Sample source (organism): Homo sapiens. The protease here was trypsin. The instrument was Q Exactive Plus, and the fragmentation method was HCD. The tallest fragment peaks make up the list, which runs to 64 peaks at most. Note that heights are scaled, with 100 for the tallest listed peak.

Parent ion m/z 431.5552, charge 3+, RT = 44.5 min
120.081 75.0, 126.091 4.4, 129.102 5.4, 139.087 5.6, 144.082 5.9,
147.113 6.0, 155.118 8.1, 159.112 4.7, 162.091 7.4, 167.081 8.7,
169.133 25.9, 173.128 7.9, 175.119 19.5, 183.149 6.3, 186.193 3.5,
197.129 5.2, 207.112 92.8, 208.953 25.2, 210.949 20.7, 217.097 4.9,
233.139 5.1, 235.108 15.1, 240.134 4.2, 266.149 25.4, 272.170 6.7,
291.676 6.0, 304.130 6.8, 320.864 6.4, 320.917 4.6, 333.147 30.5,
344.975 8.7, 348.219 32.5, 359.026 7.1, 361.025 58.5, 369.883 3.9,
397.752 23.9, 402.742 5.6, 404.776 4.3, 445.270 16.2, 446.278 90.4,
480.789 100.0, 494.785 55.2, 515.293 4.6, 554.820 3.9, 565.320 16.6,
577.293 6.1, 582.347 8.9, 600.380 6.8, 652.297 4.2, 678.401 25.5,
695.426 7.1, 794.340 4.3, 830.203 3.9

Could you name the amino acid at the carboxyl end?
Arginine [R].

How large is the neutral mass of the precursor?
It comes to 1291.644 Da, via (m/z − 1.00728) × 3.

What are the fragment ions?
m/z 120.081: imm(F)
m/z 169.133: int. PV-CO
m/z 175.119: y1+
m/z 197.129: int. PV
m/z 207.112: a2+
m/z 217.097: b2-H2O+
m/z 235.108: b2+
m/z 272.170: y2+
m/z 291.676: y5++
m/z 304.130: b3-H3PO4+
m/z 348.219: y6++
m/z 397.752: y7++
m/z 446.278: y8++
m/z 480.789: y9-H3PO4++
m/z 565.320: y5-NH3+
m/z 582.347: y5+
m/z 678.401: y6-NH3+
m/z 695.426: y6+

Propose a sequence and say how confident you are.
#1 SFS[Phospho]PVLGPRPR, probability 99%